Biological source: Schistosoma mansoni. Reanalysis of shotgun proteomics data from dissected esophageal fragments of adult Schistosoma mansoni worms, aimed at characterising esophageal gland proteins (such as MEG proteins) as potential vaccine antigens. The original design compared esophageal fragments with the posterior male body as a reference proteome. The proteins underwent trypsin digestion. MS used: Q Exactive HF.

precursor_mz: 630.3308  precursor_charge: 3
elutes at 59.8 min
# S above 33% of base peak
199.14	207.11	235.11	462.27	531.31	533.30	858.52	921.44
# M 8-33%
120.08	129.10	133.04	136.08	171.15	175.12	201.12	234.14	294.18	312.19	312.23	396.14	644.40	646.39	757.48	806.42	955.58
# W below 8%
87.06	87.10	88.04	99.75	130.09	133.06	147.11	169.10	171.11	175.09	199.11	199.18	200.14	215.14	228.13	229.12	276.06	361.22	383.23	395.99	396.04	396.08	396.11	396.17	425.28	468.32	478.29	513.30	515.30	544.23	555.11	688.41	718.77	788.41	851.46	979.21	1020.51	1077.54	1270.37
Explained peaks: 175.12 [y1]; 361.22 [y3]; 462.27 [y4]; 533.30 [y5]; 646.39 [y6]; 806.42 [y7]; 921.44 [y8]; 1020.51 [y9]; 1077.54 [y10]; 199.14 [b2]; 312.23 [b3]; 515.30 [y5-H2O]; 788.41 [y7-H2O]; 851.46 [b10-H2O]; 171.15 [a2]; 171.11 [internal LG]; 228.13 [internal LGG]; 276.06 [internal DC(+57.02)]; 88.04 [immonium D]; 133.04 [immonium C(cam)]
Assignment: VVILGGGDTGVDC(+57.02)IATSVR 99%
Mods: carbamidomethylation on C13
Monoisotopic mass: 1887.9724 Da
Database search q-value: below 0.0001
Apparently also in the isolation window: SFAPTLIPSISK, charge 2, m/z 630.86; its peaks: 147.11 [y1]; 234.14 [y2]; 235.11 [b2]; 531.31 [y5]; 644.40 [y6]; 757.48 [y7]; 858.52 [y8]; 955.58 [y9]